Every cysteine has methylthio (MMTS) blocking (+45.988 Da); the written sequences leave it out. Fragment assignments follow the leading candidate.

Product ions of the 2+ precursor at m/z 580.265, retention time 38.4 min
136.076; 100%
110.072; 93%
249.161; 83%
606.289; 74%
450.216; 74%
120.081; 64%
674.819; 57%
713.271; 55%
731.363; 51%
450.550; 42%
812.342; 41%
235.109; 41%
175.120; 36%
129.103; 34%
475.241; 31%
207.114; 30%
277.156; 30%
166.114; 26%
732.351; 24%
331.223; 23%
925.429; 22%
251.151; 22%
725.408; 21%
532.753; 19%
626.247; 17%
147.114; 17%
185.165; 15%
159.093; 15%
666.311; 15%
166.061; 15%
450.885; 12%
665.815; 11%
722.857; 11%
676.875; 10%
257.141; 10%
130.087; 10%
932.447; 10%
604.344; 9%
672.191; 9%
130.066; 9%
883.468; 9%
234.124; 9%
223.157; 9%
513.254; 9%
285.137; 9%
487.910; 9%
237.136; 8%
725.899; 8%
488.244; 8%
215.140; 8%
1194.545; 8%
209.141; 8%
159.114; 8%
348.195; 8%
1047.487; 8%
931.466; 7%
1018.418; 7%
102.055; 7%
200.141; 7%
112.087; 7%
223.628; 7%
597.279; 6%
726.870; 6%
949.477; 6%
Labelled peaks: [(175.120, "y1 +R"), (626.247, "y5"), (713.271, "y6 +S"), (812.342, "y7 +V"), (925.429, "y8 +L"), (235.109, "b2 +AY"), (348.195, "b3 +L"), (207.114, "a2"), (112.087, "immonium R-NH3"), (136.076, "immonium Y")]
First choice: AYLVSCTNSR (confident, 99%)
Modified residues: only the fixed ones
Calculated mass: 1158.5162 Da
Share of listed intensity explained: 24%
Backbone bonds with an ion: 5 of 9
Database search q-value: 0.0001
From protein: Homoaconitase, mitochondrial (LYS4, P49367)
Order taken from the database: A1-Y2, C6-S9

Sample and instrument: The sample was prepared from Saccharomyces cerevisiae. Conditions of this sample: material: mitochondria; method: Orbitrap Exploris 480, DDA positive mode. The proteins had been digested by trypsin.